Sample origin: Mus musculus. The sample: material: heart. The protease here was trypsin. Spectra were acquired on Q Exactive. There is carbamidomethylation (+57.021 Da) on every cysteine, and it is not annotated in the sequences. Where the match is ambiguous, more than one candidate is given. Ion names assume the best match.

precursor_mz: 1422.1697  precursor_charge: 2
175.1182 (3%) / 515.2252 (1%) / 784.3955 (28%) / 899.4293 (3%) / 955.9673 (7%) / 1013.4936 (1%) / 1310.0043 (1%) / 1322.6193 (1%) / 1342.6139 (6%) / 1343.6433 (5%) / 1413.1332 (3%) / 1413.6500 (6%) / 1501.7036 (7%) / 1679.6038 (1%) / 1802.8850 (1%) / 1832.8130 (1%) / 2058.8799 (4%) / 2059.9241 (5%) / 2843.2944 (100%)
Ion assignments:
  784.40 y6
  955.97 y17(2+)
  1501.70 b13
  1413.65 p-NH3(2+)
  1342.61 y12
  2059.92 b19
  899.43 y7
  175.12 y1
  1013.49 y18(2+)
  515.23 b5-H2O
Candidates, best first:
#1 NSMTVVWDRPTVDGGSEIN[Deamidated]GYFLER: probable
Modified residues: deamidation on N19
Chemical formula: C124H187N33O42S
Calculated monoisotopic mass: 2842.3232 Da
Mass error: +0.6 ppm
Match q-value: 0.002
Taxon: Mus musculus